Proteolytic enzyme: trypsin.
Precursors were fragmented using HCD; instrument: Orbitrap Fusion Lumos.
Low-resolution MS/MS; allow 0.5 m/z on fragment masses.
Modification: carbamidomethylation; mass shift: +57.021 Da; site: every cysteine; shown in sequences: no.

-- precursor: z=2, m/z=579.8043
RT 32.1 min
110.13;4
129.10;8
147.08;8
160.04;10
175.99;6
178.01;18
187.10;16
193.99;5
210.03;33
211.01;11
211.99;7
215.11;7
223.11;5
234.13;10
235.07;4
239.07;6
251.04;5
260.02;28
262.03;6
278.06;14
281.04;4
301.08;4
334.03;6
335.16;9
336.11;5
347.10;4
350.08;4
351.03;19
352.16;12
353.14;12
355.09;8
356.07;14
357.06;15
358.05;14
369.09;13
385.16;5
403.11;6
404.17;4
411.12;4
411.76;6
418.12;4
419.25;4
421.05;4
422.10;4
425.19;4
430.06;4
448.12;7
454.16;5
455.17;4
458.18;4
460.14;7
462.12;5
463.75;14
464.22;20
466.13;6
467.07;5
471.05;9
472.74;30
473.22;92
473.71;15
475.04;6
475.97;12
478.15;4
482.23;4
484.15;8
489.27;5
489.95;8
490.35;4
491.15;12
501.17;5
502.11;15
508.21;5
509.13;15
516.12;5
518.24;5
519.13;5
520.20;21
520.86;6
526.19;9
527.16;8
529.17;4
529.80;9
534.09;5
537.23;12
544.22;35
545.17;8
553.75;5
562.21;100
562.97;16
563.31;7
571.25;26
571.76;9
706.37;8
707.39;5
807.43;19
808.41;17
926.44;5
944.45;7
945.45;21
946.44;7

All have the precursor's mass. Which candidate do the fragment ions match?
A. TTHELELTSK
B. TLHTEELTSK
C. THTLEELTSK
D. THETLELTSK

It is B, TLHTEELTSK. Match counts for b and y ions: 6 for A, 13 for B, 8 for C and 7 for D.

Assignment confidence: almost certain
Fragment assignments:
ion	m/z
H immonium	110.13
y1-H2O+	129.10
y1+	147.08
a2+	187.10
b2+	215.11
y2+	234.13
y3+	335.16
a4+	425.19
y8++	473.22
y6+	706.37
y7+	807.43
y8-H2O+	926.44
y8+	944.45